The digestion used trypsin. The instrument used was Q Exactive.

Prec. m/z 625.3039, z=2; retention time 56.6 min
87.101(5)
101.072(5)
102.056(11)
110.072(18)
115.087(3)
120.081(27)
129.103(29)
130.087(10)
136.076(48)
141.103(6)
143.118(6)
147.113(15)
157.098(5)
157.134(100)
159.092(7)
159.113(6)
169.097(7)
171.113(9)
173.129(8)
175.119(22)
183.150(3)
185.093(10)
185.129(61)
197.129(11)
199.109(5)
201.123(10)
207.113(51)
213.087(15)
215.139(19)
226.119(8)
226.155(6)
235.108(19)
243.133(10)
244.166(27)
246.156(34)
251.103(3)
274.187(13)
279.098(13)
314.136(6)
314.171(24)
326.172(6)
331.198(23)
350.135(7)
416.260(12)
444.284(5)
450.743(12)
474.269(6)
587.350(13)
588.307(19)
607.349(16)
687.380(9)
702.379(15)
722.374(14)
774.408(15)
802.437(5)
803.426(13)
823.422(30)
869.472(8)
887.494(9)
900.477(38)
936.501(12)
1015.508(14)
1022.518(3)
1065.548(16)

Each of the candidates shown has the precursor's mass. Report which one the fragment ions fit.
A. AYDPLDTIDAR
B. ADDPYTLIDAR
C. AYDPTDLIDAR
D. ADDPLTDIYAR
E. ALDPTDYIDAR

C, namely AYDPTDLIDAR. Counting the matched b and y ions gives 9 for A, 4 for B, 11 for C, 2 for D and 4 for E.

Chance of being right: 0.90
Ion assignments: 175.119 = y1, 246.156 = y2, 474.269 = y4, 587.350 = y5, 702.379 = y6, 803.426 = y7, 900.477 = y8, 450.743 = y8(2+), 1015.508 = y9, 235.108 = b2, 350.135 = b3, 207.113 = a2, 314.136 = internal-DPT, 136.076 = immonium Y